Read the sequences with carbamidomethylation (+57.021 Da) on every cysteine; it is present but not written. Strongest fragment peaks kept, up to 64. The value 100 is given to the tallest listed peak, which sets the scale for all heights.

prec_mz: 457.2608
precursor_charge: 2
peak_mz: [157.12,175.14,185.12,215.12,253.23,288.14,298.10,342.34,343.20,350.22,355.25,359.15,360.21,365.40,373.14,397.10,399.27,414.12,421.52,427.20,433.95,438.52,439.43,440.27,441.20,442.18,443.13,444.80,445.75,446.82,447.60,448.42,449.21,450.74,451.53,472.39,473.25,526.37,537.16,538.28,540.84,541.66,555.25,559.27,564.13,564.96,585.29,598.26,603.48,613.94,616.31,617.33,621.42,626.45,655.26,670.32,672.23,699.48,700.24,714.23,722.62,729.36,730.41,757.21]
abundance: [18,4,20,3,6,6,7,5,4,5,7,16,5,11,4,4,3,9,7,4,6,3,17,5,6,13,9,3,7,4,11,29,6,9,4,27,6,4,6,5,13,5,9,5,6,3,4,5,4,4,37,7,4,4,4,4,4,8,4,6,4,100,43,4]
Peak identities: 373.14 y3, 559.27 y4, 616.31 y5, 729.36 y6, 365.40 y6²⁺, 185.12 b2, 298.10 b3, 355.25 b4, 670.32 b6, 598.26 y5-H2O, 157.12 a2, 448.42 precursor-H2O²⁺, 617.33 y5+i, 730.41 y6+i
Proposed sequence: AILGWEPK (0.99)
Mods: none
Chemical formula: C44H68N10O11
Precursor mass error: +0.2 ppm
Share of listed intensity explained: 48%
Protein: UDP-glucuronate decarboxylase (KP509_16G012500, A0A8T2T2D1)
Position in protein: 311-318
Organism: Ceratopteris richardii
Precursor neutral mass: 912.507 Da

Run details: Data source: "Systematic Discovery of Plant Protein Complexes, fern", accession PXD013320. organism=Ceratopteris richardii. The sample: run type: fraction series; material: frond extract; extract: native extract, size exclusion chromatography. The protein sample was treated with trypsin for digestion. The instrument used was Orbitrap Fusion. Fragment m/z values are accurate only to about 0.5.